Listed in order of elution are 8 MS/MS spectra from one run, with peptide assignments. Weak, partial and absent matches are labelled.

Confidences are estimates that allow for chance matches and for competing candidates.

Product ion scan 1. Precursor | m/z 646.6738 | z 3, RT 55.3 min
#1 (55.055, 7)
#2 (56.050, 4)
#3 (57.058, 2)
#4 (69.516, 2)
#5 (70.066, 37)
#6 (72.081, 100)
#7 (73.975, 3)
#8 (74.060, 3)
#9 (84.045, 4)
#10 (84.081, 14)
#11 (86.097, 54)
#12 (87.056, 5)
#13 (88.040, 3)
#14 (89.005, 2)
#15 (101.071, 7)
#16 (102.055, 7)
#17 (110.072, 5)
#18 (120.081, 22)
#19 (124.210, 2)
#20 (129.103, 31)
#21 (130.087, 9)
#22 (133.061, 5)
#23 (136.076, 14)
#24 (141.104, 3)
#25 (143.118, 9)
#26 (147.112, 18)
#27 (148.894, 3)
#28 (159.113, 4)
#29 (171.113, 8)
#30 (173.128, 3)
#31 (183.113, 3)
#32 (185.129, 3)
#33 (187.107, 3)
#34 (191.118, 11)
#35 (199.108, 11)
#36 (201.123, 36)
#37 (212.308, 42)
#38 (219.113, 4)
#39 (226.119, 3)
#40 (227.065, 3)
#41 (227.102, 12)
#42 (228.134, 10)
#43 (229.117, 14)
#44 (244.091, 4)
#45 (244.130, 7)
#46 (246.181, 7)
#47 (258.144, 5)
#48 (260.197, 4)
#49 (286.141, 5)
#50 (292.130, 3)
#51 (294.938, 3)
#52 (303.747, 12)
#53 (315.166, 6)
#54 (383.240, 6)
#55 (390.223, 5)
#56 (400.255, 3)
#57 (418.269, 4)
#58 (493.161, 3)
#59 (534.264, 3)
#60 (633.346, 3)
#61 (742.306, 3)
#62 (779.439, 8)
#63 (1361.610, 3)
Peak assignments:
V immonium: 72.081
L/I immonium: 86.097
P immonium: 70.066
a2: 201.123
y1-H2O: 129.103
y1: 147.112
Y immonium: 136.076
b2: 229.117
K-NH3 immonium: 84.081
internal-PE: 227.102
internal-PE-CO: 199.108
y1-NH3: 130.087
internal-LG-CO: 143.118
internal-LG: 171.113
y7: 779.439
Q immonium: 101.071
y2: 246.181
E immonium: 102.055
y3: 383.240
H immonium: 110.072
b3: 286.141
y7^2: 390.223
a3: 258.144
E-H2O immonium: 84.045
internal-YQ: 292.130
y1^2: 74.060
internal-PAEVH: 534.264
a1: 88.040
Top candidate: DLGYQSGLVPEPAEVHVK (0.90)

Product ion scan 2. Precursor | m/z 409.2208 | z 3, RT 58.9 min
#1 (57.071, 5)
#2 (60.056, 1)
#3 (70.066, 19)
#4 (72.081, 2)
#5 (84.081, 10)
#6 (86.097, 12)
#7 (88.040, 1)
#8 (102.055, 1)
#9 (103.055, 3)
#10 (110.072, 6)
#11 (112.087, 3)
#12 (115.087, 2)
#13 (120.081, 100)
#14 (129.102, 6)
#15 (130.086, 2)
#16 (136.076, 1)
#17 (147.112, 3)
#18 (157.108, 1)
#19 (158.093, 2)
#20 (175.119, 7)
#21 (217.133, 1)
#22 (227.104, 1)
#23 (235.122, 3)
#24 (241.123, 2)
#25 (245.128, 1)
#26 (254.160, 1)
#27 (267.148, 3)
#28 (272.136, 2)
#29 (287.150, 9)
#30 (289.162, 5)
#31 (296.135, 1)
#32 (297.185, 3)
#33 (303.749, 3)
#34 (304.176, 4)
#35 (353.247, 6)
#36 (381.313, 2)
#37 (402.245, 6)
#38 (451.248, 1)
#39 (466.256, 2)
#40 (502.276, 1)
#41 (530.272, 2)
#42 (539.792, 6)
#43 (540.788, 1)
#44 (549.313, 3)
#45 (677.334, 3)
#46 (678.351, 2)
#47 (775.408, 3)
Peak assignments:
F immonium: 120.081
P immonium: 70.066
L/I immonium: 86.097
y1: 175.119
y3: 402.245
y8^2: 539.792
y2: 289.162
internal-FR: 304.176
R-NH3 immonium: 112.087
y6: 775.408
b5: 677.334
y4: 549.313
a2: 267.148
y2-NH3: 272.136
internal-FRPE: 530.272
y7^2: 466.256
y5: 678.351
y1-NH3: 158.093
internal-PE: 227.104
internal-RP: 254.160
b3: 451.248
y1-H2O: 157.108
E immonium: 102.055
Top candidate: FFRPEFLNR (0.99)

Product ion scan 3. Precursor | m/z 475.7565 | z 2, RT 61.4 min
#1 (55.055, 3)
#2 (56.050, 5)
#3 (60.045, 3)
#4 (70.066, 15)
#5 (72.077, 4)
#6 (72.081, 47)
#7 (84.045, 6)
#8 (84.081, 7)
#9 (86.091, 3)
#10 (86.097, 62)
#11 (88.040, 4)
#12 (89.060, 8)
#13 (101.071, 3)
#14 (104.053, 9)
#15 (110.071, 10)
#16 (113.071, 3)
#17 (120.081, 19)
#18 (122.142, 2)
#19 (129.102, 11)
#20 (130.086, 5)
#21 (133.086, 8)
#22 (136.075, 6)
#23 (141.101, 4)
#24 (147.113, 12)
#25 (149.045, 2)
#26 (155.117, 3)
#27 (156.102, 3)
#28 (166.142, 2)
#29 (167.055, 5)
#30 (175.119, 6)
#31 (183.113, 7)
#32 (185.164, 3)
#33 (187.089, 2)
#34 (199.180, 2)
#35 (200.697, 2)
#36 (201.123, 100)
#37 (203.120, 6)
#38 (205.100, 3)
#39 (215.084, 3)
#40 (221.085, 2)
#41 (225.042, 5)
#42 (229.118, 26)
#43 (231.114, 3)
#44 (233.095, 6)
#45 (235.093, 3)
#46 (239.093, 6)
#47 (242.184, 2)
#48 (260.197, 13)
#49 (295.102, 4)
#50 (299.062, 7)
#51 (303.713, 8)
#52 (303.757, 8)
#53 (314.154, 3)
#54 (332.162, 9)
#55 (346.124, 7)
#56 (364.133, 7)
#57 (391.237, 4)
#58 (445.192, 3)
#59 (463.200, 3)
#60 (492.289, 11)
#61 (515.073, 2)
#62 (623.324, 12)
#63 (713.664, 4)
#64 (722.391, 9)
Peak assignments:
a2: 201.123
L/I immonium: 86.097
V immonium: 72.081
b2: 229.118
y2: 260.197
y5: 623.324
y1: 147.113
y4: 492.289
y1-H2O: 129.102
M immonium: 104.053
internal-VMT: 332.162
y6: 722.391
K-NH3 immonium: 84.081
internal-MTM: 364.133
internal-MTM-H2O: 346.124
internal-MT: 233.095
internal-VM-CO: 203.120
y1-NH3: 130.086
y3: 391.237
a1: 88.040
internal-VMT-H2O: 314.154
internal-VM: 231.114
internal-MT-CO: 205.100
internal-VMTM: 463.200
internal-MT-H2O: 215.084
y2-H2O: 242.184
Top candidate: DLVMTMLK (0.99)

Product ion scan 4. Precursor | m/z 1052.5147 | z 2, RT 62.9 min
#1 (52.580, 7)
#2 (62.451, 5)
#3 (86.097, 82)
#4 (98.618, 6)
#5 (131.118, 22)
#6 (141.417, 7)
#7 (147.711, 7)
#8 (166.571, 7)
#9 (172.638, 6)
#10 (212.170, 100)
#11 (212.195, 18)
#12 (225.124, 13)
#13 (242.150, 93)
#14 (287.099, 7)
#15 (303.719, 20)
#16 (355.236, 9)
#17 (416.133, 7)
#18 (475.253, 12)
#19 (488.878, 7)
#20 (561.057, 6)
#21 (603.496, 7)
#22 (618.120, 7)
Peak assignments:
b2: 242.150
L/I immonium: 86.097
b2-NH3: 225.124
y4: 475.253
b3: 355.236
internal-NGD: 287.099
Top candidate: LQINGDELNFVEDAAAQEK (0.60)

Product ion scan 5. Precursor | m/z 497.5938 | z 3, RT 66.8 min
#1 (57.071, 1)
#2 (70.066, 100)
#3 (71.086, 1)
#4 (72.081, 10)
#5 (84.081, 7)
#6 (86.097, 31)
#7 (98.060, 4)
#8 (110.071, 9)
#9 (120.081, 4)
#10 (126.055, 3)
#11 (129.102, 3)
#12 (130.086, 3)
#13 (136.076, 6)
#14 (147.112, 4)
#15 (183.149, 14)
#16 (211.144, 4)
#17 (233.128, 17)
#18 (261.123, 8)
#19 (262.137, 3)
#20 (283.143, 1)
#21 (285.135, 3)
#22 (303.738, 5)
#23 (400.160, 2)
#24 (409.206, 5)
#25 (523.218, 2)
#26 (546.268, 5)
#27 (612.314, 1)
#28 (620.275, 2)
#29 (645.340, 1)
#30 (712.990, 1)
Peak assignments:
P immonium: 70.066
L/I immonium: 86.097
internal-PY-CO: 233.128
a2: 183.149
V immonium: 72.081
H immonium: 110.071
internal-PY: 261.123
K-NH3 immonium: 84.081
Y immonium: 136.076
y3: 409.206
y4: 546.268
b2: 211.144
F immonium: 120.081
y1: 147.112
y1-H2O: 129.102
y1-NH3: 130.086
internal-HF: 285.135
y2: 262.137
internal-PYFD: 523.218
internal-HFD: 400.160
y5: 645.340
Top candidate: LPPYFDLVHFDK (0.99)

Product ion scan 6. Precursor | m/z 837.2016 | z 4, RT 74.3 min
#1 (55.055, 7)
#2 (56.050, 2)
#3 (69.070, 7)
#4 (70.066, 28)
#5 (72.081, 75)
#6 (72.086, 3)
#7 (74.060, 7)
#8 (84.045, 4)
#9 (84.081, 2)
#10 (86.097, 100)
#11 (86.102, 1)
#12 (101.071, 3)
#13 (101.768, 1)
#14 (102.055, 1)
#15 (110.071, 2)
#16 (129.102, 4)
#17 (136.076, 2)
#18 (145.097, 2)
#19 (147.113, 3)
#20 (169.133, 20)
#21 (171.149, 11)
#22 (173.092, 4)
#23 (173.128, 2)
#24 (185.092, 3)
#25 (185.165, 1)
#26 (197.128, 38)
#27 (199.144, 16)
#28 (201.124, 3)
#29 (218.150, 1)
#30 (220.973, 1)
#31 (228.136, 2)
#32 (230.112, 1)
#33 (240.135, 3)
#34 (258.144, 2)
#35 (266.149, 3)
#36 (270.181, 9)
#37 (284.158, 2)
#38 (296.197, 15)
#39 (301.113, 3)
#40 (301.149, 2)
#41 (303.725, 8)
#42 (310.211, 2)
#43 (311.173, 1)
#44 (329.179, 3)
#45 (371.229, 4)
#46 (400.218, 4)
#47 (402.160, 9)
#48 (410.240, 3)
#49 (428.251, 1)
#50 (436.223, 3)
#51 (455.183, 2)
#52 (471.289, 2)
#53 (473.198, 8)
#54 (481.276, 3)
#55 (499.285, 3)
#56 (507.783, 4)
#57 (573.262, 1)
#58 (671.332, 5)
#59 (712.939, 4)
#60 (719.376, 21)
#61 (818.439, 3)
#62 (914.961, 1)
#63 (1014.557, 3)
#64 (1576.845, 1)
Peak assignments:
L/I immonium: 86.097
V immonium: 72.081
internal-PV: 197.128
P immonium: 70.066
y7: 719.376
internal-PV-CO: 169.133
b2: 199.144
internal-PVV: 296.197
a2: 171.149
b3: 270.181
y1^2: 74.060
b8: 671.332
b4: 371.229
E-H2O immonium: 84.045
y1-H2O: 129.102
y10^2: 507.783
internal-AT: 173.092
y4: 436.223
y8: 818.439
internal-GAGD: 301.113
y2-NH3: 201.124
internal-GVT-H2O: 240.135
b5-H2O: 410.240
internal-VATG: 329.179
b6: 499.285
internal-VPS-H2O: 266.149
y1: 147.113
y10: 1014.557
b6-H2O: 481.276
internal-PS: 185.092
internal-VIP: 310.211
K-NH3 immonium: 84.081
a6: 471.289
internal-GVT: 258.144
internal-ATGA: 301.149
H immonium: 110.071
internal-AT-CO: 145.097
internal-AGV: 228.136
internal-VPS: 284.158
internal-ATG: 230.112
y2: 218.150
b5: 428.251
E immonium: 102.055
Top candidate: VVATGAGDPSPFLEELHAAGVTVIPVVPSVSMAK (0.90)

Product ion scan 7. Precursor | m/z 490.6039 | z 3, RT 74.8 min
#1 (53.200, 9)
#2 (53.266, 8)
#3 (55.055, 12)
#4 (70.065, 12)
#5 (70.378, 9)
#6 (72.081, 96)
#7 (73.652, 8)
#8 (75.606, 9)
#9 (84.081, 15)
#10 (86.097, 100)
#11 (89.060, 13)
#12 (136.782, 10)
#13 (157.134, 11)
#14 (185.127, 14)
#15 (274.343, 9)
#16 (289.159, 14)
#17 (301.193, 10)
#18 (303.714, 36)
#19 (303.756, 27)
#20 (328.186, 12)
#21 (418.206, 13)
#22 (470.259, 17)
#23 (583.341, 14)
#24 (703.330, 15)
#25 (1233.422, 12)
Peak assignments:
L/I immonium: 86.097
V immonium: 72.081
y6: 703.330
y2: 289.159
internal-LA: 185.127
b6: 583.341
y3: 418.206
b3: 328.186
internal-LA-CO: 157.134
Top candidate: LDVLAALADVAENR (0.90)

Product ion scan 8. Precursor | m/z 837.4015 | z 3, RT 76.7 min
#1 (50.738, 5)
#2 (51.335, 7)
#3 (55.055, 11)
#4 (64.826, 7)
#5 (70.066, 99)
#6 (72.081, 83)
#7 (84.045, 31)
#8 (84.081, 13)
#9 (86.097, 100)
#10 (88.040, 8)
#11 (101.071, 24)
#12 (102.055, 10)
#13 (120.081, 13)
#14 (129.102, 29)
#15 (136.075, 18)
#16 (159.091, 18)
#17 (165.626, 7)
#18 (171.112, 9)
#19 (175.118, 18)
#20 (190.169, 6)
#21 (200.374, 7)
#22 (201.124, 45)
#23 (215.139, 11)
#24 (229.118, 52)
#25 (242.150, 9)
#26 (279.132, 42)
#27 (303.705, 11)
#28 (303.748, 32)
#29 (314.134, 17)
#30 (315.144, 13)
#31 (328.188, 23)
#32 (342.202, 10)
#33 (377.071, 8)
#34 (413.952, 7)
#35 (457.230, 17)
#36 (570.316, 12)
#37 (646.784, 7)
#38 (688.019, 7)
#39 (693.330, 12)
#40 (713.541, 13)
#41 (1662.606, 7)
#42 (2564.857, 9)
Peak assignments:
L/I immonium: 86.097
P immonium: 70.066
V immonium: 72.081
b2: 229.118
a2: 201.124
E-H2O immonium: 84.045
Q immonium: 101.071
b3: 328.188
y1: 175.118
Y immonium: 136.075
W immonium: 159.091
internal-DPT: 314.134
b4: 457.230
internal-WQ: 315.144
F immonium: 120.081
y6: 693.330
b5: 570.316
E immonium: 102.055
internal-LVE: 342.202
internal-VA: 171.112
a1: 88.040
Top candidate: DLVELYWQVADPTDATGQFADR (0.90)

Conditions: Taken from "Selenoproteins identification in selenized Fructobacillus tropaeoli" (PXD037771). In terms of species, the sample is from Fructobacillus tropaeoli. Experimental condition: strain: CRL 2034; material: cell-free extract; medium: MRSf; time: 24 h growth; extract: size-exclusion chromatography selenium peak fraction, trypsin digest. Digestion of the proteins employed trypsin. The peptide ions were fragmented by HCD; the mass spectrometer was Q Exactive HF.